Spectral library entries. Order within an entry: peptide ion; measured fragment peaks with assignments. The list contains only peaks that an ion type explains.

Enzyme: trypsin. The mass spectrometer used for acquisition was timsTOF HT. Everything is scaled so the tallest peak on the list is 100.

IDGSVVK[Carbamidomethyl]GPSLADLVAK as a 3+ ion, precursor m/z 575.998
359.158 2 internal DGSV
570.003 2 precursor-H2O³⁺
578.339 10 y11²⁺
616.367 4 y6
720.923 11 y14²⁺
729.455 3 y7
740.435 4 y15-H2O²⁺
913.525 3 y9
970.561 6 y10
1254.741 23 y12
1353.807 15 y13
1497.866 82 y15
1594.883 14 y16-H2O
1612.892 100 y16
1725.980 27 precursor
P(correct): 90%